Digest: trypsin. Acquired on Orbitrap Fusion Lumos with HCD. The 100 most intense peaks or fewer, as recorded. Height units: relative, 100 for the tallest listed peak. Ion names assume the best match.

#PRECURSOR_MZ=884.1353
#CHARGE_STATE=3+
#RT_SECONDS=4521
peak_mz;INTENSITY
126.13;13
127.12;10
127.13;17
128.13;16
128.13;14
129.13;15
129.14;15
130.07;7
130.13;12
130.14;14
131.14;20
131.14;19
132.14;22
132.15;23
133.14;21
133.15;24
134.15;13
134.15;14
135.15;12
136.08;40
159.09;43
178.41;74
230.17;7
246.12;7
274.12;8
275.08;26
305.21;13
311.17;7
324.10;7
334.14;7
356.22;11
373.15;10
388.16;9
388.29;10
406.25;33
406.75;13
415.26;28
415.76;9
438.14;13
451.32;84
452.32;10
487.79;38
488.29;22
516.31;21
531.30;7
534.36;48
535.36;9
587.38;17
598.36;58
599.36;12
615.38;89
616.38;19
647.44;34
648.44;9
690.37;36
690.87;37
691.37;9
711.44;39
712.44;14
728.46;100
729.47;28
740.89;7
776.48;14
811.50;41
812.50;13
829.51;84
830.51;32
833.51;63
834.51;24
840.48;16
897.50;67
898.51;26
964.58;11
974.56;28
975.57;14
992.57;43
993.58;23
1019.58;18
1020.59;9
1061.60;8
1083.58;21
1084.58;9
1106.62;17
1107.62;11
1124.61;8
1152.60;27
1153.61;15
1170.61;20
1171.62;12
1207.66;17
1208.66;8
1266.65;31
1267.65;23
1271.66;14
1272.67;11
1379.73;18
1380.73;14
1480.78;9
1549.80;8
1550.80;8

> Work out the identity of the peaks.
[(126.13, "tag reporter"), (127.12, "tag reporter"), (127.13, "tag reporter"), (128.13, "tag reporter"), (128.13, "tag reporter"), (129.13, "tag reporter"), (129.14, "tag reporter"), (130.13, "tag reporter"), (130.14, "tag reporter"), (131.14, "tag reporter"), (131.14, "tag reporter"), (132.14, "tag reporter"), (132.15, "tag reporter"), (133.14, "tag reporter"), (133.15, "tag reporter"), (134.15, "tag reporter"), (134.15, "tag reporter"), (135.15, "tag reporter"), (136.08, "imm. Y"), (159.09, "imm. W"), (246.12, "SW-CO internal"), (274.12, "SW internal"), (275.08, "C(+57.02)N internal"), (305.21, "whole tag"), (324.10, "YC(+57.02) internal"), (356.22, "y3²⁺"), (373.15, "WGE internal"), (388.16, "C(+57.02)NL internal"), (438.14, "YC(+57.02)N internal"), (451.32, "y1"), (452.32, "y1 13C"), (516.31, "b3"), (534.36, "y2-CH4SO"), (535.36, "y2-CH4SO 13C"), (587.38, "a4"), (598.36, "y2"), (599.36, "y2 13C"), (615.38, "b4"), (616.38, "b4 13C"), (647.44, "y3-CH4SO"), (648.44, "y3-CH4SO 13C"), (711.44, "y3"), (712.44, "y3 13C"), (728.46, "b5"), (729.47, "b5 13C"), (740.89, "y10-H2O²⁺"), (776.48, "y4-CH4SO"), (811.50, "b6-H2O"), (812.50, "b6-H2O 13C"), (829.51, "b6"), (830.51, "b6 13C"), (833.51, "y5-CH4SO"), (834.51, "y5-CH4SO 13C"), (840.48, "y4"), (897.50, "y5"), (898.51, "y5 13C"), (964.58, "a7"), (974.56, "b7-H2O"), (975.57, "b7-H2O 13C"), (992.57, "b7"), (993.58, "b7 13C"), (1019.58, "y6-CH4SO"), (1020.59, "y6-CH4SO 13C"), (1083.58, "y6"), (1084.58, "y6 13C"), (1106.62, "y7-CH4SO"), (1107.62, "y7-CH4SO 13C"), (1124.61, "a8"), (1152.60, "b8"), (1153.61, "b8 13C"), (1170.61, "y7"), (1171.62, "y7 13C"), (1207.66, "y8-CH4SO"), (1208.66, "y8-CH4SO 13C"), (1266.65, "b9"), (1267.65, "b9 13C"), (1271.66, "y8"), (1272.67, "y8 13C"), (1379.73, "b10"), (1380.73, "b10 13C"), (1480.78, "b11"), (1549.80, "b12-H2O"), (1550.80, "b12-H2O 13C")]

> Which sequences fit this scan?
(+304.21)-PGGVLTYC(+57.02)NLTSWGELM(+15.99)K(+304.21)
Reliability: 0.99